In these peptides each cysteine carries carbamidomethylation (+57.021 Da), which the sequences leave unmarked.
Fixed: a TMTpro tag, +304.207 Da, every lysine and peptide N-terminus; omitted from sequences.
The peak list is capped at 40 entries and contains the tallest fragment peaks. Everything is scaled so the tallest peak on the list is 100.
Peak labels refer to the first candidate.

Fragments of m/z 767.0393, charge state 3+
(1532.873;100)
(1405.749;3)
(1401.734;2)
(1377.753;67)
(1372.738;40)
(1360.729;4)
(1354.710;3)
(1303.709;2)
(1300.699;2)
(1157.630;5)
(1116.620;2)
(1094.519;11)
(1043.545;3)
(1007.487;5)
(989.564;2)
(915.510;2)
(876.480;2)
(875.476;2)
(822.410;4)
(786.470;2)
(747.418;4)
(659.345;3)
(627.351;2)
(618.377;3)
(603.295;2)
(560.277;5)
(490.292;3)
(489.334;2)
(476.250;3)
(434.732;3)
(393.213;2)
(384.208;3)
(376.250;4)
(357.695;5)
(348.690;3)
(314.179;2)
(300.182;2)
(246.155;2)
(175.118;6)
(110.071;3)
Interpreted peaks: y11 = 1094.519 | y1 = 175.118 | y10 = 1007.487 | b4^2 = 357.695 | y6 = 560.277 | y8 = 822.410 | b2 = 490.292 | b4-H2O^2 = 348.690 | Imm-H = 110.071 | b5-H2O^2 = 384.208 | y7 = 659.345 | b6-H2O^2 = 434.732 | b5^2 = 393.213 | b3^2 = 314.179 | b3 = 627.351 | y2 = 246.155 | b8^2 = 603.295
Likeliest peptide: NAHSATTW(+31.99)SGQYVGGAEAR, 85%
Formula: C91[13C]7H148N28[15N]2O34
Error: +0.5 ppm
Cleavages seen: 11 of 18
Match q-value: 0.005
Protein's organism: Streptomyces avidinii
Measured neutral mass: 2298.096 Da
Order not shown by the fragments: N1-A2, T6-W8, G10-Q11, G14-E17

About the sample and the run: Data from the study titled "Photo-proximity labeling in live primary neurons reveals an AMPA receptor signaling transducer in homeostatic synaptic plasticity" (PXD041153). The sample material stems from Rattus norvegicus. Experimental condition: material: primary neurons. Digestion protease: trypsin. Spectra from Orbitrap Exploris 480. Processing: isotope clusters collapsed and converted to charge 1; other peaks left as measured.